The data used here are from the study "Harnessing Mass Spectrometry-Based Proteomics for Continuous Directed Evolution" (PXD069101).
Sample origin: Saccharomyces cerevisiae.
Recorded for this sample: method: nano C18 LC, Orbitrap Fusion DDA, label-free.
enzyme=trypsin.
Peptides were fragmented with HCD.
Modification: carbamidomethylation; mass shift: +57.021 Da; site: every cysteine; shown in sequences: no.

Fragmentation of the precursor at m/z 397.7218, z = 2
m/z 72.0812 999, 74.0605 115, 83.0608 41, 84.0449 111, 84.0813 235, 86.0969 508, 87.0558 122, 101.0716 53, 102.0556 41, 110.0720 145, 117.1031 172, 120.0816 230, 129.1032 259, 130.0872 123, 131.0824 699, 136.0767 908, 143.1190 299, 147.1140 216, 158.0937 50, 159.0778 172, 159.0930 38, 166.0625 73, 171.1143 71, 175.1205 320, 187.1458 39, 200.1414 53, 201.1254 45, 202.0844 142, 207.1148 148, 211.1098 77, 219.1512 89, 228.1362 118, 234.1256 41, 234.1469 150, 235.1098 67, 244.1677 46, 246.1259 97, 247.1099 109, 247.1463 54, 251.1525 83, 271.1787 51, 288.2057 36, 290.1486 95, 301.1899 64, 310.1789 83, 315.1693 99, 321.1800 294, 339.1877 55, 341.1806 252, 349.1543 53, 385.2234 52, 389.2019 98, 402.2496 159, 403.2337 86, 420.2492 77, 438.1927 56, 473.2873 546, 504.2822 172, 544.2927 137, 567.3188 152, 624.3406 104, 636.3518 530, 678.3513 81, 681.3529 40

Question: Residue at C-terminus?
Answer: Lysine, written K.

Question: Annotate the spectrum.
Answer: imm. K-NH3 at 84.0813, imm. L/I at 86.0969, imm. H at 110.0720, y1-H2O at 129.1032, y1-NH3 at 130.0872, y1 at 147.1140, imm. W at 159.0930, y2 at 244.1677, b2 at 251.1525, y3 at 301.1899, y6^2 at 341.1806, y5 at 544.2927, y6 at 681.3529

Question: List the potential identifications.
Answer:
* IHGWGPK [probable]

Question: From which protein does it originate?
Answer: Methylenetetrahydrofolate reductase 2 (MET13, P53128), residues 456 to 462.

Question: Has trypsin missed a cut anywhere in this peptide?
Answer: Missed sites: 0.